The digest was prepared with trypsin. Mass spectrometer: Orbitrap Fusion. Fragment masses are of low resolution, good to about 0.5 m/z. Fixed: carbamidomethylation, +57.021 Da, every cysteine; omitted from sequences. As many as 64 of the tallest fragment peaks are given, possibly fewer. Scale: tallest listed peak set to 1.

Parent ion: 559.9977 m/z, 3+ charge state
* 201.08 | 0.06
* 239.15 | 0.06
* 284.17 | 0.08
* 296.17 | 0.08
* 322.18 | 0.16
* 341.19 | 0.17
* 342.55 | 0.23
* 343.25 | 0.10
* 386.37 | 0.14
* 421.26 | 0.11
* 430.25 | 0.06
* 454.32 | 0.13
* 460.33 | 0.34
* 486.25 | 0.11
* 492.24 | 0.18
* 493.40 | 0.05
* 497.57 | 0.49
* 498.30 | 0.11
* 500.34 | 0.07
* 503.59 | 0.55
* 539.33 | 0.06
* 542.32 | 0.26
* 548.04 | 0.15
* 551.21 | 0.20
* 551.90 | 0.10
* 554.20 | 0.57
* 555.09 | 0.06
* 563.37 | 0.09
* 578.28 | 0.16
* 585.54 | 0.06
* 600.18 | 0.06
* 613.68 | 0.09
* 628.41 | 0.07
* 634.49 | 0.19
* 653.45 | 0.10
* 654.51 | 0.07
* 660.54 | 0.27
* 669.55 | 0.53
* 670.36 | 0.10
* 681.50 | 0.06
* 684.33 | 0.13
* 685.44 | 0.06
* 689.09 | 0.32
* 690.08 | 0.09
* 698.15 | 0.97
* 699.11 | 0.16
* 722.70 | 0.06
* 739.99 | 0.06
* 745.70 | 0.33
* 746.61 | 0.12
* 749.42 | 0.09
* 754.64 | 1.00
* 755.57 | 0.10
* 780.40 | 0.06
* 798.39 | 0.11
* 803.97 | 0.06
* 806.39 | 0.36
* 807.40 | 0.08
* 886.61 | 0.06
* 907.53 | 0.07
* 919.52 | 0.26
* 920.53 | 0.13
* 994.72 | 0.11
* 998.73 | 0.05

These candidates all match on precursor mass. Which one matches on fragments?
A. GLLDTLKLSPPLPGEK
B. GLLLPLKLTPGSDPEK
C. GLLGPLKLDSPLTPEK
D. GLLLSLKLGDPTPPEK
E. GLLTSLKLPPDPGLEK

GLLGPLKLDSPLTPEK, candidate C. Matches (b and y ions) = 6 for A, 5 for B, 16 for C, 5 for D and 5 for E.

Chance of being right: 99%
Marked peaks:
m/z 684.33: y6
m/z 386.37: y7++ +S
m/z 500.34: y9++ +LD
m/z 669.55: y12++ +PLK
m/z 698.15: y13++ +G
m/z 754.64: y14++ +L
m/z 503.59: y14+++
m/z 284.17: b3 +GLL
m/z 341.19: b4 +G
m/z 551.21: b6 +PL
m/z 907.53: b9 +KLD
m/z 454.32: b9++
m/z 994.72: b10 +S
m/z 498.30: b10++
m/z 653.45: b13++ +PLT
m/z 554.20: parent-H2O+++
m/z 685.44: y6 isotope